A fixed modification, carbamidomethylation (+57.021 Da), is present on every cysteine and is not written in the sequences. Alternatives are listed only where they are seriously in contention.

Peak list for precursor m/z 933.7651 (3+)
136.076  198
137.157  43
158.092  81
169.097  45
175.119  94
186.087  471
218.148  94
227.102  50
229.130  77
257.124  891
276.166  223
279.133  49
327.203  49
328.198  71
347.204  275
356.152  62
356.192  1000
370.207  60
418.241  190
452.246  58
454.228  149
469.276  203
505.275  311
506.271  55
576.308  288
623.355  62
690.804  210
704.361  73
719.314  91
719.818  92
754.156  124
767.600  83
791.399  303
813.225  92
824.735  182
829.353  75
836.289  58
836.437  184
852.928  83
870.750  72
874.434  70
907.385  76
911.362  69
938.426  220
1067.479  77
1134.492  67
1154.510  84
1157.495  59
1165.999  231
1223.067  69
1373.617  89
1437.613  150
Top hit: NAAVLPAVGEGYGYGPESEM[Oxidation]SQASAATR
ID confidence: 0.99
Molecular formula: C118H183N33O44S
Calculated mass: 2798.2817 Da
Bond coverage: 18 of 27
Protein's organism: Mus musculus
Measured neutral mass: 2798.273 Da
Residues the ladder does not order: N1-A2, P6-Y12, G13-Y14, P16-E17
Peak assignments: 136.076 imm. Y | 158.092 a(2) | 169.097 int. PA | 175.119 y(1) | 186.087 b(2) | 227.102 int. PE | 229.130 a(3) | 257.124 b(3) | 276.166 y(2) | 328.198 a(4) | 347.204 y(3) | 356.192 b(4) | 418.241 y(4) | 452.246 b(5)-17 | 454.228 int. PAVGE | 469.276 b(5) | 505.275 y(5) | 576.308 y(6) | 690.804 y(13)^2+ | 704.361 y(7) | 719.314 y(14)^2+ | 719.818 y(14)^2+ M+1 | 791.399 y(8) | 829.353 y(16)^2+ | 874.434 y(9)-64 | 938.426 y(9) | 1067.479 y(10) | 1154.510 y(11) | 1157.495 y(23)-17^2+ | 1165.999 y(23)^2+ | 1373.617 y(14)-64 | 1437.613 y(14)

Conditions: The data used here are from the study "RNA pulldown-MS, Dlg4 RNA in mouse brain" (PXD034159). Species: Mus musculus. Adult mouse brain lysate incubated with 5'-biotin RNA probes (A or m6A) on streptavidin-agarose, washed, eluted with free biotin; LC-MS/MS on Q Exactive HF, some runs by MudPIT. Sample conditions: material: brain lysate; extract: RNA pulldown eluate (biotin elution). Protease: trypsin. Spectra from Q Exactive HF.